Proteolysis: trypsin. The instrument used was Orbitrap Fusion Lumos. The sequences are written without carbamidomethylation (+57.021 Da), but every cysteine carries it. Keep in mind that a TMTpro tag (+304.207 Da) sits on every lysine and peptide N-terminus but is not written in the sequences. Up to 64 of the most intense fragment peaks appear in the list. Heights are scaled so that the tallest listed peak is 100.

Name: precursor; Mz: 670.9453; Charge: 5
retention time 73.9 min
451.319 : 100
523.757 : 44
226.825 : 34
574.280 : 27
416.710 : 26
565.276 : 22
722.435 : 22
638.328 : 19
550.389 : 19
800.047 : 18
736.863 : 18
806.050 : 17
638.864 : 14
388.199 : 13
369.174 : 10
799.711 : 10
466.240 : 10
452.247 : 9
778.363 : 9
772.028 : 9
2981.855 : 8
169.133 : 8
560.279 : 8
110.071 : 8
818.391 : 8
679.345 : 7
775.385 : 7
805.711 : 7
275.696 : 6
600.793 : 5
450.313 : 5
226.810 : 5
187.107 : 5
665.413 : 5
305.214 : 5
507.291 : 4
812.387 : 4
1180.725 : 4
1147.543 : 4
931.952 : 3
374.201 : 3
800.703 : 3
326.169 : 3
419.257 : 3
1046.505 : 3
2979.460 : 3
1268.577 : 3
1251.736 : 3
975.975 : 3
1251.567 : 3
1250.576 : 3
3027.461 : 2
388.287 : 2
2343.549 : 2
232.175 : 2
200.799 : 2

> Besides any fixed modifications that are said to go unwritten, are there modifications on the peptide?
No, there is none to report.

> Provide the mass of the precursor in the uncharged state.
A neutral mass of 3349.690 Da follows from (m/z − 1.00728) × 5.

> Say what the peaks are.
451.32 y1 +K, 550.39 y2 +V, 275.70 y2++, 665.41 y3 +D, 722.44 y4 +G, 507.29 b2 +MA, 638.33 b3 +M, 775.39 b4 +H, 388.20 b4++, 416.71 b5++ +G, 466.24 b6++ +V, 1046.51 b7 +D, 523.76 b7++, 1147.54 b8 +T, 574.28 b8++, 679.35 b10++ +PI, 736.86 b11++ +D, 818.39 b12++ +Y, 931.95 b14++ +LN, 565.28 b8-H2O++, 326.17 int(PID), 369.17 int(PVGD), 110.07 imm H, 305.21 cleaved tag

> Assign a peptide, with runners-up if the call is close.
MAMHGVDTPIDYLNSHGTSTPVGDVK - almost certain

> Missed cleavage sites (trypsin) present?
None.